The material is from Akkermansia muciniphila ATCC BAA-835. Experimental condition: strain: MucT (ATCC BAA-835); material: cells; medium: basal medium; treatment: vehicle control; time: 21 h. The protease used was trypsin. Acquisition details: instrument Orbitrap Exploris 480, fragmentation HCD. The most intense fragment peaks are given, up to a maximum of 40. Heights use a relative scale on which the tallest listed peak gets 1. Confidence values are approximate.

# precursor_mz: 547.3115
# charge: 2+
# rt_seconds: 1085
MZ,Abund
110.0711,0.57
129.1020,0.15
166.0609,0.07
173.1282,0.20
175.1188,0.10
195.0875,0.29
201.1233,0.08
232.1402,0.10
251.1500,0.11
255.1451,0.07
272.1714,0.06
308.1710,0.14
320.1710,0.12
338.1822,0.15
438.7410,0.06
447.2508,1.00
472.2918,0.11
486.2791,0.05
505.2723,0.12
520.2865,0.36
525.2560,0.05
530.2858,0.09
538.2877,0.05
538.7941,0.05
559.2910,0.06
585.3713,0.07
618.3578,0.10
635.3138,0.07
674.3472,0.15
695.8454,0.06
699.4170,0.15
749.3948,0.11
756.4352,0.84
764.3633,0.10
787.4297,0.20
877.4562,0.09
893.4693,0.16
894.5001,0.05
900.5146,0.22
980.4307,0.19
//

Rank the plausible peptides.
SLHGNISLPR
Match confidence: very high

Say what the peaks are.
  175.12 y1
  272.17 y2
  472.29 y4
  585.37 y5
  699.42 y6
  756.44 y7
  447.25 y8^2
  201.12 b2
  338.18 b3
  255.15 y2-NH3
  438.74 y8-NH3^2
  320.17 b3-H2O
  173.13 a2
  538.79 prec-NH3^2
  195.09 int HG
  308.17 int LHG
  110.07 immonium H
Likely co-fragmented peptide: IHTQFHQMLTATGR (3+, m/z 547.62): y2 232.14, b2 251.15, y5 505.27, y6 618.36, y7 749.39, y8 877.46